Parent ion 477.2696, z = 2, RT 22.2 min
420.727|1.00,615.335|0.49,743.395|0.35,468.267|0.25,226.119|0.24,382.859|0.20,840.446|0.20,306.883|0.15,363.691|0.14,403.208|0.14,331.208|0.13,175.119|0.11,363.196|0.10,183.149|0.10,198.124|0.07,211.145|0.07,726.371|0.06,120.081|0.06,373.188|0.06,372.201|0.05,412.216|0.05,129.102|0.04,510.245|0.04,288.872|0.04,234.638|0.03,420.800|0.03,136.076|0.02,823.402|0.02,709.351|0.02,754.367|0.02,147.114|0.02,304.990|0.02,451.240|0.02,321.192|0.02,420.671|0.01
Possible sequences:
1. LPQFHGVR, probability 99%
Chemical formula: C44H68N14O10
Calculated monoisotopic mass: 952.5243 Da
Error: +0.4 ppm
Share of listed intensity explained: 80%
Assigned peaks:
420.727|1.00 [y7^2+],615.335|0.49 [y5],743.395|0.35 [y6],468.267|0.25 [y4],226.119|0.24 [PQ internal],382.859|0.20 [unassigned],840.446|0.20 [y7],306.883|0.15 [unassigned],363.691|0.14 [y6-NH3^2+],403.208|0.14 [unassigned],331.208|0.13 [y3],175.119|0.11 [y1],363.196|0.10 [unassigned],183.149|0.10 [a2],198.124|0.07 [PQ-CO internal],211.145|0.07 [b2],726.371|0.06 [y6-NH3],120.081|0.06 [imm. F],373.188|0.06 [PQF internal],372.201|0.05 [y6^2+],412.216|0.05 [y7-NH3^2+],129.102|0.04 [unassigned],510.245|0.04 [PQFH internal],288.872|0.04 [unassigned],234.638|0.03 [y4^2+],420.800|0.03 [unassigned],136.076|0.02 [unassigned],823.402|0.02 [unassigned],709.351|0.02 [unassigned],754.367|0.02 [unassigned],147.114|0.02 [unassigned],304.990|0.02 [unassigned],451.240|0.02 [y4-NH3],321.192|0.02 [b3-H2O],420.671|0.01 [unassigned]

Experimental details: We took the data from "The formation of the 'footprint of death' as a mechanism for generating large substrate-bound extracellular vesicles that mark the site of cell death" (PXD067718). Sample origin: Homo sapiens. Sample details: strain: A431; treatment: BH3-mimetic cocktail (ABT-737 plus S63845); dose: 2.5 µM ABT-737, 0.5 µM S63845. Peptides were produced with trypsin as the protease. Instrument used: Orbitrap Eclipse. Fragmentation used: HCD.